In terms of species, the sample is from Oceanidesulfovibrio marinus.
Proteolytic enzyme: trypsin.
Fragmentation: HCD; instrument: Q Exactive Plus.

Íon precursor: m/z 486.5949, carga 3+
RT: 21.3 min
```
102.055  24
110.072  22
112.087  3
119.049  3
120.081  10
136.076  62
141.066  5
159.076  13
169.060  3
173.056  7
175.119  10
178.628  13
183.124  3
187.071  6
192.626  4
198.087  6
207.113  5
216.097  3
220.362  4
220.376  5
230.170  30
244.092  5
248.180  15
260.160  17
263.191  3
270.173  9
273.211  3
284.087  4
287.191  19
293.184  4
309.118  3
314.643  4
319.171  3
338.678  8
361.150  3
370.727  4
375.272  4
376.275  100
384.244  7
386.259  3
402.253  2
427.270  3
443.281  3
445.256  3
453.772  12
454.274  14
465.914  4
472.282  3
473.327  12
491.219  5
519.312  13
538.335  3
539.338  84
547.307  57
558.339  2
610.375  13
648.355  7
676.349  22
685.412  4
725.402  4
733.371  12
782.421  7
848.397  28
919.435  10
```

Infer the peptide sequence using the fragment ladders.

The uncharged mass of the precursor at m/z 486.5949 (3+) is 1456.763 Da.

y series, C-terminal end first, starting from the mass of water plus a proton (19.018):
y1 376.275: +357.257 = K(+229.16)
y2 539.338: +163.063 = Y
y3 610.375: +71.037 = A
y4 725.402: +115.027 = perhaps D
y5 782.421: +57.019 = G
From: last y ion; to: whole peptide (MH+); difference: 675.35 = a gap that this step does not resolve

b series (read from the N-terminus; start 1.007, a proton):
b1 287.191: +286.184 = G with the terminal +229.16
b2 384.244: +97.053 = P
b3 547.307: +163.063 = Y
b4 676.349: +129.042 = E
b5 733.371: +57.022 = G
b6 848.397: +115.026 = perhaps D
b7 919.435: +71.038 = A
Subtract the last b ion from the whole peptide (MH+, less water): 520.32 = a gap, perhaps K(+229.16) + Y

So far the sequence reads (+229.16)-GPYEG(115.026 Da)AYK(+229.16), with masses in place of the unread parts.

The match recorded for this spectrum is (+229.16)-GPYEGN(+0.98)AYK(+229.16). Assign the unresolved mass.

Gap 115.026 -> N(+0.98) (115.027)
Calculated mass 1456.760 Da; observed 1456.763 Da.

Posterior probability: 99%
Peaks accounted for: 102.06: imm E, 136.08: imm Y, 159.08: EG-CO internal, 169.06: EG-H2O internal, 173.06: GN(+0.98) internal, 187.07: EG internal, 230.17: intact tag, 244.09: GN(+0.98)A internal, 270.17: y2++, 287.19: b1+, 376.28: y1+, 384.24: b2+, 519.31: a3+, 539.34: y2+, 547.31: b3+, 610.38: y3+, 648.36: a4+, 676.35: b4+, 725.40: y4+, 733.37: b5+, 782.42: y5+, 848.40: b6+, 919.44: b7+